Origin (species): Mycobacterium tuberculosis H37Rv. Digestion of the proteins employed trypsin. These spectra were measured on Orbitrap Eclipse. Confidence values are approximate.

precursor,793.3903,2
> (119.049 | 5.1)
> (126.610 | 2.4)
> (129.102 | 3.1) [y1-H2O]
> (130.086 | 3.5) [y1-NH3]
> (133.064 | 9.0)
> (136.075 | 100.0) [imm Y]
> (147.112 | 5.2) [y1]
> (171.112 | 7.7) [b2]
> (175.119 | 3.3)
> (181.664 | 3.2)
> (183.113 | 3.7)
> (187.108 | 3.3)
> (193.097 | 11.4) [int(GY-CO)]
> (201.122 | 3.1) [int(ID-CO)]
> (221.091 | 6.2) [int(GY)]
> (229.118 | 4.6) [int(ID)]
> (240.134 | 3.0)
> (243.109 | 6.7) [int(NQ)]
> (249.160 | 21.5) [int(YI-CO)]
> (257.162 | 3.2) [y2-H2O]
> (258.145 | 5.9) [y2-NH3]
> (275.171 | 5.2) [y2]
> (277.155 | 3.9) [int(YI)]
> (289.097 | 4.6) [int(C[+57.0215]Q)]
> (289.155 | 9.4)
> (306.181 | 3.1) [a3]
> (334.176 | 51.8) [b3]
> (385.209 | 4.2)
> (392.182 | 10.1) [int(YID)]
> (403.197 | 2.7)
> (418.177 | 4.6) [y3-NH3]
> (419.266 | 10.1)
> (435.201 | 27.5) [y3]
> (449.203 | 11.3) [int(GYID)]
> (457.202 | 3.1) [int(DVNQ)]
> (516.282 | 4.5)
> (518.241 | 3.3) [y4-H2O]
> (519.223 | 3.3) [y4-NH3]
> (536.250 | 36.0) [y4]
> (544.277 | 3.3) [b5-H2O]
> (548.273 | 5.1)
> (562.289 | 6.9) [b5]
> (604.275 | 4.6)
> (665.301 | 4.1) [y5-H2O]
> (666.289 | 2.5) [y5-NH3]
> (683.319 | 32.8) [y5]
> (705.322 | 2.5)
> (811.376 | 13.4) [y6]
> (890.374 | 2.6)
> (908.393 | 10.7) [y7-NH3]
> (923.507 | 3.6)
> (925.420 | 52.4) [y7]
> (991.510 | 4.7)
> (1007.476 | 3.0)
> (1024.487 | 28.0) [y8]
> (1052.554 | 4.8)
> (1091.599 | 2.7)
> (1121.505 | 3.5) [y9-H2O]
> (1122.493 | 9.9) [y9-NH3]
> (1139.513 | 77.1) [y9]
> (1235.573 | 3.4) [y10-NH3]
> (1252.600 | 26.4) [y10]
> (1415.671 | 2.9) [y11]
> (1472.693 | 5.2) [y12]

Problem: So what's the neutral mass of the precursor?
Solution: In daltons, 1584.766, from (m/z − 1.00728) × 2.

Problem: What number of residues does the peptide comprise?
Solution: Residues: 13.

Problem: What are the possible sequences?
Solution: IGYIDVNQFTC[+57.0215]QK
How sure: very strong, 99%

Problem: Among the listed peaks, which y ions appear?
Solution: y1, y2, y3, y4, y5, y6, y7, y8, y9, y10, y11 and y12.